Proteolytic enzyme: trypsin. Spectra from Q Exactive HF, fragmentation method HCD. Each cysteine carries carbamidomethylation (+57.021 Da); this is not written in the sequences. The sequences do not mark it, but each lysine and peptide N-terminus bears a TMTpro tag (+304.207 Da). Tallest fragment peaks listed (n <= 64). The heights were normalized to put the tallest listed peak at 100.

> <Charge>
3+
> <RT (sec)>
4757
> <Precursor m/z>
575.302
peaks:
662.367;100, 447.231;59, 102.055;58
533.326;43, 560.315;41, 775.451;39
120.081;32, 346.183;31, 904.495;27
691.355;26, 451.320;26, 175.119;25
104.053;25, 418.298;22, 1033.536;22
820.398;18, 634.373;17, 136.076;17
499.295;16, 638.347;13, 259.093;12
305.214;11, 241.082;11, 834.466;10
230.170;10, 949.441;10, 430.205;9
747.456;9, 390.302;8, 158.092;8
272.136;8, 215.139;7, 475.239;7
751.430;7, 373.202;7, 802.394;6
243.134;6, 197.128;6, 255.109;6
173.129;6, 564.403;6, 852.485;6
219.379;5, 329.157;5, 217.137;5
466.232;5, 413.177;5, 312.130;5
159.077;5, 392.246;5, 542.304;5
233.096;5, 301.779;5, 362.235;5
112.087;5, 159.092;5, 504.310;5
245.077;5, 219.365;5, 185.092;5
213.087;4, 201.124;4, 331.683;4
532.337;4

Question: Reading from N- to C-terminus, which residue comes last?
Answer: Arginine, i.e. R.

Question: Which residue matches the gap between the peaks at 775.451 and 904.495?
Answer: Observed 129.044, residue mass 129.043, matched to glutamate (E).

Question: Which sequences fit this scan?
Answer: IDELEEMLTGNR (confidence 99%)

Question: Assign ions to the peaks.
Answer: {"E immonium": 102.055, "M immonium": 104.053, "R-NH3 immonium": 112.087, "y1-NH3": 158.092, "TG internal": 159.077, "y1": 175.119, "LT-H2O internal": 197.128, "LT internal": 215.139, "EE-H2O internal": 241.082, "EL internal": 243.134, "DE internal": 245.077, "EE internal": 259.093, "y2-NH3": 272.136, "whole tag": 305.214, "y3-NH3": 329.157, "y3": 346.183, "a1": 390.302, "b1": 418.298, "y4-NH3": 430.205, "y4": 447.231, "b2": 533.326, "y5-H2O": 542.304, "y5": 560.315, "a3": 634.373, "b3": 662.367, "y6": 691.355, "a4": 747.456, "b4": 775.451, "y7-H2O": 802.394, "y7": 820.398, "b5": 904.495, "y8": 949.441, "b6": 1033.536}

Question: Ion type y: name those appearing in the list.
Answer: y1, y3, y4, y5, y6, y7 and y8.

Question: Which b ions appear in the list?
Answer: b1, b2, b3, b4, b5 and b6.

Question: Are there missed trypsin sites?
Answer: None.